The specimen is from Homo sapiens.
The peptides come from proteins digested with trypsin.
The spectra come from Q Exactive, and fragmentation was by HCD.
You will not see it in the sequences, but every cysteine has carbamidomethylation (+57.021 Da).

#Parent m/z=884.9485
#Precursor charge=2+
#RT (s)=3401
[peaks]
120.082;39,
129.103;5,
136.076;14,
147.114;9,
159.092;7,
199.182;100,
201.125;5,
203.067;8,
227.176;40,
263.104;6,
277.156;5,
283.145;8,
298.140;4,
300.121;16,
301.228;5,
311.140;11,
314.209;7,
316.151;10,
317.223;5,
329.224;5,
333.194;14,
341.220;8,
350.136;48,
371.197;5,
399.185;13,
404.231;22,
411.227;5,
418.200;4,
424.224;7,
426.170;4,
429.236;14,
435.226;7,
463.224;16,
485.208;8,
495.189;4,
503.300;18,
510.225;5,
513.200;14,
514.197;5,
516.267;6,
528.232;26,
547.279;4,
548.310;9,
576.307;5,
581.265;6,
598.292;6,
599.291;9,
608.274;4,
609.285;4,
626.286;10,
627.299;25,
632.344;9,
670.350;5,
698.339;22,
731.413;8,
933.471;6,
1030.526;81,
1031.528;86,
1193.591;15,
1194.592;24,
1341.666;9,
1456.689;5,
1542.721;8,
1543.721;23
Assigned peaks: 147.11 [y1]; 333.19 [y2]; 404.23 [y3]; 503.30 [y4]; 632.34 [y5]; 731.41 [y6]; 933.47 [y8]; 1030.53 [y9]; 1193.59 [y10]; 1542.72 [y13]; 227.18 [b2]; 314.21 [b3]; 429.24 [b4]; 576.31 [b5]; 129.10 [y1-18]; 411.23 [b4-18]; 199.18 [a2]; 548.31 [a5]; 201.13 [int IS]; 203.07 [int SD]; 263.10 [int DF]; 283.15 [int FY-28]; 298.14 [int ISD-18]; 300.12 [int PSD]; 311.14 [int FY]; 316.15 [int ISD]; 350.14 [int SDF]; 426.17 [int DFY]; 463.22 [int ISDF]; 513.20 [int SDFY]; 528.23 [int PSDVE]; 627.30 [int PSDVEV]; 120.08 [imm F]; 136.08 [imm Y]; 159.09 [imm W]; 1031.53 [y9 isotope]
Candidate: LISDFYPSDVEVAWK - confident, 99%
Modified residues: none
Molecular formula: C84H121N17O25
Calculated monoisotopic mass: 1767.8720 Da
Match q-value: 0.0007
Observed mass: 1767.882 Da
Specificity: one end was not made by the enzyme
Residues whose order the peaks leave open: S8-D9